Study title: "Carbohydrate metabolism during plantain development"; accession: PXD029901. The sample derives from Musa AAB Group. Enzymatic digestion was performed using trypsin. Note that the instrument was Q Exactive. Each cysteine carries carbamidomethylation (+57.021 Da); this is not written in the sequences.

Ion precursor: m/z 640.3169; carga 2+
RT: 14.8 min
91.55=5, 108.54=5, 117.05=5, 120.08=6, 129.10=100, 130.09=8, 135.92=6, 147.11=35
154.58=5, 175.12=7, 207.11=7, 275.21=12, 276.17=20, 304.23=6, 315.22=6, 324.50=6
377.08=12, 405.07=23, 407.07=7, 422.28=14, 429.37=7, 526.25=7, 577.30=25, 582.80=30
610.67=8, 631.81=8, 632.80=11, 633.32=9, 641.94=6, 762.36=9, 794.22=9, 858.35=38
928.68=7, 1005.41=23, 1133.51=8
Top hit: DREEQAEFKK
Estimated probability: 90%
Modifications: none | Calculated monoisotopic mass: 1278.6204 Da | Explained intensity: 49% | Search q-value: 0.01 | Order not shown by the fragments: R2-E7
Fragment matches:
91.55=5 <unknown>, 108.54=5 <unknown>, 117.05=5 <unknown>, 120.08=6 <imm F>, 129.10=100 <y1-18>, 130.09=8 <y1-17>, 135.92=6 <unknown>, 147.11=35 <y1>
154.58=5 <unknown>, 175.12=7 <unknown>, 207.11=7 <unknown>, 275.21=12 <y2>, 276.17=20 <unknown>, 304.23=6 <unknown>, 315.22=6 <unknown>, 324.50=6 <unknown>
377.08=12 <unknown>, 405.07=23 <unknown>, 407.07=7 <unknown>, 422.28=14 <y3>, 429.37=7 <unknown>, 526.25=7 <unknown>, 577.30=25 <unknown>, 582.80=30 <y9(2+)>
610.67=8 <unknown>, 631.81=8 <unknown>, 632.80=11 <unknown>, 633.32=9 <unknown>, 641.94=6 <unknown>, 762.36=9 <unknown>, 794.22=9 <unknown>, 858.35=38 <b7>
928.68=7 <unknown>, 1005.41=23 <unknown>, 1133.51=8 <unknown>